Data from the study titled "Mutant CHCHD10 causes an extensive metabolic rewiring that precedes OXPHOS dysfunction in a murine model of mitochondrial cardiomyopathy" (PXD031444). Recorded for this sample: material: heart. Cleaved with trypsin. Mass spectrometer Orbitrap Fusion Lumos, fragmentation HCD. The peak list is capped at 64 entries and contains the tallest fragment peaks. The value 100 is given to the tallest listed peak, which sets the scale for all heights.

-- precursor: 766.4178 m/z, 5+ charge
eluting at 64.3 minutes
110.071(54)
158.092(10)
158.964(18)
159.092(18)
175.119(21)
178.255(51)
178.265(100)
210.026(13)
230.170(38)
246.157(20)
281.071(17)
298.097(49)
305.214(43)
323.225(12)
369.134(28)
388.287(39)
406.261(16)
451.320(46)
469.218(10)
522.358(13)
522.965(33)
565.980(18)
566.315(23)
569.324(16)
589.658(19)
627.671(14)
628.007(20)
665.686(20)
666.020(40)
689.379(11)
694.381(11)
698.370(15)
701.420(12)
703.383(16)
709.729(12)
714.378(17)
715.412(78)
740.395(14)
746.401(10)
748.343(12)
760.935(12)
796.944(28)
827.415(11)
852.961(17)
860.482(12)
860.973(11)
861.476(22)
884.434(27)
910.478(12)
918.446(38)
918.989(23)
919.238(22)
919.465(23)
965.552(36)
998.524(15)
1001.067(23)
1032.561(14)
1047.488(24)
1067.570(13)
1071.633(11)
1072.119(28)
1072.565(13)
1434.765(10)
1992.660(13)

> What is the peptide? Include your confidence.
[TMTpro]-TYEEGLK[TMTpro]HEANNLQLK[TMTpro]EGLQNMEAR
How sure: 99%

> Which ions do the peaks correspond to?
175.119 y1 | 246.157 y2 | 748.343 y6 | 918.446 y8 | 1047.488 y9 | 740.395 y10++ | 796.944 y11++ | 860.973 y12++ | 406.261 b1 | 569.324 b2 | 698.370 b3 | 827.415 b4 | 884.434 b5 | 715.412 b7++ | 522.965 b8+++ | 565.980 b9+++ | 589.658 b10+++ | 627.671 b11+++ | 665.686 b12+++ | 703.383 b13+++ | 158.092 y1-NH3 | 110.071 immonium H | 305.214 whole tag | 566.315 b9+++ isotope | 628.007 b11+++ isotope | 666.020 b12+++ isotope | 861.476 y12++ isotope